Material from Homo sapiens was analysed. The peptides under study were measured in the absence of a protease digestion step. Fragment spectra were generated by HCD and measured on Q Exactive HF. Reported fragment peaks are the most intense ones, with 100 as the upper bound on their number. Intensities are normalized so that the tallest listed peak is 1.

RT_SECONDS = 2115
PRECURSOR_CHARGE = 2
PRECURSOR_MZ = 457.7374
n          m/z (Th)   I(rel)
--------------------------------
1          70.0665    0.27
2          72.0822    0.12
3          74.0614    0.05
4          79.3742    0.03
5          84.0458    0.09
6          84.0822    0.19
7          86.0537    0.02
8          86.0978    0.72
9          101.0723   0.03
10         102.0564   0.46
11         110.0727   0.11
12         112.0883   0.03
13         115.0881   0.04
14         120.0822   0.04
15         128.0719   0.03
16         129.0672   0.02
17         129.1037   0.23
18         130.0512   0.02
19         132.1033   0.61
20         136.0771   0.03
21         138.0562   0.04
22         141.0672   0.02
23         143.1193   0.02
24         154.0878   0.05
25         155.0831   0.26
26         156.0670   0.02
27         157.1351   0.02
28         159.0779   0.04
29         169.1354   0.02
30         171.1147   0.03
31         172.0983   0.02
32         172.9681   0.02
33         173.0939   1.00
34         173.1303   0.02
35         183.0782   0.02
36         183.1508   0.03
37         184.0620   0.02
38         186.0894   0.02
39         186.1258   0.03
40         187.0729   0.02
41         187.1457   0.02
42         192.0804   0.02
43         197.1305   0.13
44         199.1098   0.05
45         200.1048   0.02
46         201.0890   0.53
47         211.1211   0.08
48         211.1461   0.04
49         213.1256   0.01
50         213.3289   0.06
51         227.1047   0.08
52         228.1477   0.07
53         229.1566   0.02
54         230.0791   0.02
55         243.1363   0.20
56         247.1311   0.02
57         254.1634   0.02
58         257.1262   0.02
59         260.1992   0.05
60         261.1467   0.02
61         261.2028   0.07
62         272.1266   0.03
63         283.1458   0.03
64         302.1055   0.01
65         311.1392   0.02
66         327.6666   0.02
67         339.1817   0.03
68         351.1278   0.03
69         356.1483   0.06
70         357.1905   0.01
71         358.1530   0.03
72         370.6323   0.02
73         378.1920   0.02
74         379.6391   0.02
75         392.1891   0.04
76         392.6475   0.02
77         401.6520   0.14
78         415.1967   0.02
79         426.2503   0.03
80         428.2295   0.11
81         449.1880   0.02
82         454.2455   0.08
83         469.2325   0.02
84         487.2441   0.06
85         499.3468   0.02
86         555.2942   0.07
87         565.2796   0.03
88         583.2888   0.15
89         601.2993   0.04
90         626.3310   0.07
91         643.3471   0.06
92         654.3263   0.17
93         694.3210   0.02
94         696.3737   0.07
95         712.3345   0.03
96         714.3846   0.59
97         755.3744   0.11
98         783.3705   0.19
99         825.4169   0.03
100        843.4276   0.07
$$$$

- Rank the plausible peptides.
  AEARPEEL [almost certain]

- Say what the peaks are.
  [(173.0939, "a2"), (86.0978, "imm L/I"), (132.1033, "y1"), (714.3846, "y6"), (201.0890, "b2"), (102.0564, "imm E"), (70.0665, "imm P"), (243.1363, "y2-H2O"), (783.3705, "b7"), (654.3263, "b6"), (428.2295, "b4"), (755.3744, "a7"), (84.0458, "imm E-H2O"), (227.1047, "int(PE)"), (454.2455, "int(EARP)"), (228.1477, "int(AR)"), (843.4276, "y7"), (626.3310, "a6"), (696.3737, "y6-H2O"), (487.2441, "y4"), (643.3471, "y5"), (356.1483, "int(PEE)"), (199.1098, "int(PE-CO)"), (392.1891, "b7++"), (825.4169, "y7-H2O"), (112.0883, "imm R-NH3"), (339.1817, "int(EAR-H2O)"), (272.1266, "b3"), (183.0782, "b2-H2O"), (469.2325, "y4-H2O"), (261.1467, "y2"), (327.6666, "b6++"), (254.1634, "int(RP)"), (357.1905, "int(EAR)")]

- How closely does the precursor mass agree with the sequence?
  Calculated m/z: 457.7325; error: +10.6 ppm.